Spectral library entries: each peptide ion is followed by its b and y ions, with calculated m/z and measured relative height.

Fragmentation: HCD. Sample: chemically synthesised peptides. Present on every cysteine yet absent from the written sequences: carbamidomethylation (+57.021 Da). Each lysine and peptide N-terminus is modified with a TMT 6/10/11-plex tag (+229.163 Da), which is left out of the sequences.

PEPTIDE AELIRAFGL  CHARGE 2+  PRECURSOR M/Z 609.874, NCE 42
132.1019, 11% = y1
189.1234, 20% = y2
301.2073, 22% = b1
336.1918, 5% = y3
406.7632, 37% = b5^2+
430.2499, 56% = b2
442.2818, 5% = b6^2+
515.8160, 5% = b7^2+
543.3340, 100% = b3
544.3267, 21% = b8^2+
563.3300, 11% = y5
656.4180, 33% = b4
676.4141, 14% = y6
789.4981, 18% = y7
918.5407, 11% = y8

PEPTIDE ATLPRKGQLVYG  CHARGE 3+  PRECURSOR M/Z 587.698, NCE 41
239.1026, 47% = y2
301.2073, 34% = b1
338.1711, 1% = y3
384.7501, 7% = b5^2+
402.2550, 81% = b2
515.3391, 100% = b3
591.8898, 29% = b7^2+
612.3918, 13% = b4
623.8771, 11% = y9^2+
655.9191, 34% = b8^2+
680.4191, 9% = y10^2+
712.4611, 20% = b9^2+
730.9430, 14% = y11^2+
761.9953, 6% = b10^2+
768.4929, 9% = b5
993.5930, 6% = y7
1246.7469, 11% = y9

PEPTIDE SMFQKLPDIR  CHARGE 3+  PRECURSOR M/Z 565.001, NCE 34
175.1190, 15% = y1
288.2030, 100% = y2
317.2022, 4% = b1
448.2427, 4% = b2
500.2827, 2% = y4
540.8174, 16% = b5^2+
595.3112, 3% = b3
597.3595, 15% = b6^2+
688.8997, 1% = y9^2+
703.3994, 86% = b8^2+
723.3697, 4% = b4
759.9413, 2% = b9^2+

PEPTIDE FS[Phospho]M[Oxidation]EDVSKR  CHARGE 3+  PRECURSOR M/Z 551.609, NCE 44
175.1190, 37% = y1
266.6920, 6% = y2^2+
310.2081, 5% = y3^2+
359.7423, 100% = y4^2+
377.2386, 13% = b1
417.2558, 13% = y5^2+
481.7770, 6% = y6^2+
619.4089, 2% = y3
718.4773, 2% = y4

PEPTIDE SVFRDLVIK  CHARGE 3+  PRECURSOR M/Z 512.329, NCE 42
317.2022, 20% = b1
360.2237, 13% = b4^2+
376.2757, 95% = y1
416.2707, 49% = b2
417.7372, 57% = b5^2+
474.2792, 12% = b6^2+
486.8238, 3% = y6^2+
489.3598, 100% = y2
523.8134, 15% = b7^2+
560.3580, 4% = y7^2+
563.3391, 28% = b3
580.3555, 20% = b8^2+
588.4282, 40% = y3
609.8922, 5% = y8^2+
701.5123, 19% = y4
719.4402, 2% = b4
816.5392, 12% = y5
834.4671, 5% = b5
947.5512, 2% = b6
1046.6196, 6% = b7
1159.7036, 3% = b8

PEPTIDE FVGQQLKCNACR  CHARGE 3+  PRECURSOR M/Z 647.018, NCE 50
168.0784, 1% = y2^2+
175.1190, 57% = y1
335.1496, 12% = y2
377.2386, 100% = b1
406.1867, 12% = y3
476.3070, 44% = b2
520.2296, 10% = y4
533.3285, 45% = b3
630.3975, 2% = b7^2+
661.3871, 35% = b4
680.2603, 13% = y5
710.4128, 2% = b8^2+
789.4457, 23% = b5
902.5297, 6% = b6
1037.5182, 3% = y6
1150.6023, 2% = y7

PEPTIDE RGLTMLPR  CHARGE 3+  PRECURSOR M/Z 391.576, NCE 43
136.5895, 2% = y2^2+
175.1190, 100% = y1
193.6393, 23% = b1^2+
222.1500, 12% = b2^2+
272.1717, 88% = y2
278.6920, 5% = b3^2+
329.2159, 45% = b4^2+
385.2558, 36% = y3
386.2713, 9% = b1
394.7361, 22% = b5^2+
443.2928, 4% = b2
451.2782, 3% = b6^2+
516.2963, 35% = y4
556.3768, 2% = b3
617.3439, 17% = y5
657.4245, 14% = b4
730.4280, 3% = y6
787.4495, 9% = y7
788.4650, 10% = b5

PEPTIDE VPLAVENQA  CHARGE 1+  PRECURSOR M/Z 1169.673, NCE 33
218.1135, 2% = y2
329.2386, 100% = b1
332.1565, 3% = y3
426.2914, 8% = b2
461.1991, 2% = y4
539.3754, 26% = b3
560.2675, 2% = y5
610.4125, 56% = b4
631.3046, 2% = y6
709.4810, 32% = b5
838.5236, 24% = b6
841.4414, 29% = y8
952.5665, 12% = b7
1080.6251, 9% = b8

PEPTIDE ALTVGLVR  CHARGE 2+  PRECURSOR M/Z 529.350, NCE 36
175.1190, 82% = y1
274.1874, 4% = y2
301.2073, 29% = b1
387.2714, 1% = y3
414.2914, 19% = b2
444.2929, 7% = y4
515.3391, 28% = b3
543.3613, 9% = y5
614.4075, 17% = b4
644.4090, 19% = y6
671.4290, 100% = b5
757.4930, 29% = y7
784.5130, 71% = b6
883.5814, 18% = b7

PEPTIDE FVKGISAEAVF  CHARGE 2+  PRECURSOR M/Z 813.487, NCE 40
166.0863, 7% = y1
265.1547, 5% = y2
377.2386, 21% = b1
476.3070, 14% = b2
502.3389, 24% = b5^2+
545.8549, 48% = b6^2+
581.3734, 38% = b7^2+
645.8947, 100% = b8^2+
681.4133, 24% = b9^2+
730.9475, 2% = b10^2+
833.5649, 4% = b3
890.5864, 5% = b4
1003.6705, 3% = b5
1090.7025, 3% = b6
1161.7396, 2% = b7
1290.7822, 3% = b8

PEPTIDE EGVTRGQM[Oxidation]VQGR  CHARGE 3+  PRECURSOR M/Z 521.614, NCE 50
175.1190, 81% = y1
232.1404, 29% = y2
359.2128, 39% = b1
360.1990, 31% = y3
386.7294, 17% = b5^2+
415.2401, 18% = b6^2+
416.2343, 100% = b2
459.2674, 33% = y4
479.2694, 36% = b7^2+
515.3027, 72% = b3
616.3503, 25% = b4
829.4730, 8% = b6
957.5315, 7% = b7

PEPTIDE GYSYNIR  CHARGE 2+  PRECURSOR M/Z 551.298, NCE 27
175.1190, 100% = y1
287.1917, 12% = b1
288.2030, 12% = y2
408.2060, 5% = y6^2+
450.2550, 12% = b2
537.2870, 33% = b3
565.3093, 3% = y4
652.3413, 9% = y5
700.3503, 27% = b4
814.3933, 65% = b5
815.4046, 29% = y6
927.4774, 28% = b6